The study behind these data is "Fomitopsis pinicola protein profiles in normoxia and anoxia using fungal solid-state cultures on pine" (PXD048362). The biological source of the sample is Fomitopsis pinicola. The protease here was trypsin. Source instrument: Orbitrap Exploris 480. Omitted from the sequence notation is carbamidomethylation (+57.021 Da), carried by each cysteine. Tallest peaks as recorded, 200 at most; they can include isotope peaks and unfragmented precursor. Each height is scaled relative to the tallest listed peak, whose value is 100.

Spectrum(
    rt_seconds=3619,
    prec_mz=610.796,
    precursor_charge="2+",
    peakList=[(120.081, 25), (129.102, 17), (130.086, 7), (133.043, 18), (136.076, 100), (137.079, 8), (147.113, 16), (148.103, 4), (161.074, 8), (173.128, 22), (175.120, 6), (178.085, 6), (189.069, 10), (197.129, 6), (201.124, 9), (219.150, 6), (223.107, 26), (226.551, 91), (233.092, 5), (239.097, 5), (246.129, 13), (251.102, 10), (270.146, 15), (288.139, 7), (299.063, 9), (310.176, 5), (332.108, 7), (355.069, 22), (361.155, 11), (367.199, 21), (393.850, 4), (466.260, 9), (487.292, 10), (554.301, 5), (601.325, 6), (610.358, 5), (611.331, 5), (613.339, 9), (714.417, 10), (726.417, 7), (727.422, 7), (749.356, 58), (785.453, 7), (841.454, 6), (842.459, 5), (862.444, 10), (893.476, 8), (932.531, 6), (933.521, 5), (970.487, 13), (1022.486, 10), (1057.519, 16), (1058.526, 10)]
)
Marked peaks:
| m/z | ion |
|---|---|
| 147.113 | y1 |
| 310.176 | y2 |
| 367.199 | y3 |
| 466.260 | y4 |
| 613.339 | y5 |
| 726.417 | y6 |
| 970.487 | y8 |
| 1057.519 | y9 |
| 251.102 | b2 |
| 129.102 | y1-H2O |
| 130.086 | y1-NH3 |
| 233.092 | b2-H2O |
| 223.107 | a2 |
| 332.108 | int. SED |
| 120.081 | Imm-F |
| 136.076 | Imm-Y |
| 137.079 | Imm-Y 13C |
| 727.422 | y6 13C |
| 1058.526 | y9 13C |
Proposed peptide: YSEDLFVGYK (high, 99%)
Mods: none
Share of listed intensity explained: 43%
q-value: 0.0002
Protein match: beta-glucosidase (FOMPIDRAFT_80649, S8DU32)
Protein positions: 702-711
Precursor neutral mass: 1219.577 Da